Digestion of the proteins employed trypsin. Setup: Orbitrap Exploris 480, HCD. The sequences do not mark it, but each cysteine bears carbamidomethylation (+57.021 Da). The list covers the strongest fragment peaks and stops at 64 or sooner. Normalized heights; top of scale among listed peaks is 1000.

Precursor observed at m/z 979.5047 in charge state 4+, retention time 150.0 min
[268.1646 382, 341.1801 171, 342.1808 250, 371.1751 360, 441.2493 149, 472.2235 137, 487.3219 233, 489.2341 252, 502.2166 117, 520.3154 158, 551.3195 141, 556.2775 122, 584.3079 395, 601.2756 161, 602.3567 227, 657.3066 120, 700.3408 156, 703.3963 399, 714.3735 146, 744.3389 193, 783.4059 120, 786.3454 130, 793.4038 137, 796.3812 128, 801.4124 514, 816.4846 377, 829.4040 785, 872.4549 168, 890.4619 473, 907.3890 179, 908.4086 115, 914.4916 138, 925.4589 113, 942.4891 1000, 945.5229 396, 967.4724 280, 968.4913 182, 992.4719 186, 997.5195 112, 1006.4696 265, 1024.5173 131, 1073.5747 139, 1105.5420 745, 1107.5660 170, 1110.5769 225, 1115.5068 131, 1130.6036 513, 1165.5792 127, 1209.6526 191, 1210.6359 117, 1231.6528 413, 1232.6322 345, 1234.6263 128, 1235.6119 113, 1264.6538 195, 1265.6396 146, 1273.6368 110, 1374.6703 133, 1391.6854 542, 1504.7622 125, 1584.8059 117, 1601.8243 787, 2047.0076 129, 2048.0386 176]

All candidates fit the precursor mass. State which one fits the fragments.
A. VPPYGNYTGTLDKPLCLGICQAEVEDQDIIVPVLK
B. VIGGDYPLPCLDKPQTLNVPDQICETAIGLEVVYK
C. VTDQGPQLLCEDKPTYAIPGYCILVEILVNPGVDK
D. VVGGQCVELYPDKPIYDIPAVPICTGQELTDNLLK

The answer is VVGGQCVELYPDKPIYDIPAVPICTGQELTDNLLK, option D.

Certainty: 99%
Fragment assignments: y4 487.3219 | y5 602.3567 | y6 703.3963 | y7 816.4846 | y8 945.5229 | y9 1073.5747 | y10 1130.6036 | y11 1231.6528 | y12 1391.6854 | y13 1504.7622 | y14 1601.8243 | y14++ 801.4124 | b5 441.2493 | b6 601.2756 | b7 700.3408 | b10 1105.5420 | b17++ 967.4724 | b18 2047.0076 | y12-NH3 1374.6703 | y14-NH3 1584.8059 | b9-NH3 925.4589 | int(PAV) 268.1646 | int(PDK) 341.1801 | int(PIC) 371.1751 | int(PICT) 472.2235 | int(LYPD) 489.2341 | int(PDKPI) 551.3195 | int(PICTGQ) 657.3066